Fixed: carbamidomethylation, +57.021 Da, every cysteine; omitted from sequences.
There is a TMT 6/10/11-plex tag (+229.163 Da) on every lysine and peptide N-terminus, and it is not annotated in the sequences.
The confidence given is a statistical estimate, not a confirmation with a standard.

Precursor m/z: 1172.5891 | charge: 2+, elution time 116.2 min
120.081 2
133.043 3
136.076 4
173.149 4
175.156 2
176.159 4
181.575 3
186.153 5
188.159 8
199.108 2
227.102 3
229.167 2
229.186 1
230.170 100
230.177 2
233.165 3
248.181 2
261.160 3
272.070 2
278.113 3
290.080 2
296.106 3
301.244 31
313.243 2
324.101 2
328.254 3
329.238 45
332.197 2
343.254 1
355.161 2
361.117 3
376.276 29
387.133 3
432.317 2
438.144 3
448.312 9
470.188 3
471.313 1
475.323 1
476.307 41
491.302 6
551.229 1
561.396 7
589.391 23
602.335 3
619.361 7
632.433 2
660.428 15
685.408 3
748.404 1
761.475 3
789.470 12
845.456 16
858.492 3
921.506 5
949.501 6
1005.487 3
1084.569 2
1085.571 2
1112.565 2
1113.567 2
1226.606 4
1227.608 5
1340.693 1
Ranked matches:
1. VFLAECYNLCPEQDK (99%)
Explained intensity: 90%
From protein: BDNF/NT-3 growth factors receptor (Ntrk2, P15209)
Position in protein: 551-565
Neutral mass: 2343.164 Da
Stretches of unproven order: none
Peak annotations:
120.081 → imm. F
133.043 → imm. C(cam)
136.076 → imm. Y
199.108 → internal PE-CO
227.102 → internal PE
230.170 → cleaved tag
233.165 → internal FL-CO
261.160 → internal FL
272.070 → internal EC-H2O
278.113 → internal YN
290.080 → internal EC
296.106 → internal CY-CO
301.244 → a1
324.101 → internal CY
329.238 → b1
332.197 → internal FLA
355.161 → internal PEQ
361.117 → internal AEC
376.276 → y1
387.133 → internal CPE
438.144 → internal CYN
448.312 → a2
470.188 → internal PEQD
476.307 → b2
491.302 → y2
551.229 → internal CYNL
561.396 → a3
589.391 → b3
602.335 → y3-NH3
619.361 → y3
632.433 → a4
660.428 → b4
748.404 → y4
761.475 → a5
789.470 → b5
845.456 → y5
921.506 → a6
949.501 → b6
1005.487 → y6
1084.569 → a7
1085.571 → a7 13C
1112.565 → b7
1113.567 → b7 13C
1226.606 → b8
1227.608 → b8 13C

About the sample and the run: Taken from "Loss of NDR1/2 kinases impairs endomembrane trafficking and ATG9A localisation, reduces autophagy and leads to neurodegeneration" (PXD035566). Sample organism: Mus musculus. Conditions of this sample: strain: C57BL/6J background; material: hippocampus; time: postnatal day 20; extract: total proteome (phospho-enrichment flow-through), high-pH reversed-phase fraction; tmt mix: 5 control and 5 Ndr1/2 double knockout hippocampi; fraction: high-pH fraction 4. Digestion: trypsin. MS2 spectra: HCD, acquired on Orbitrap Eclipse.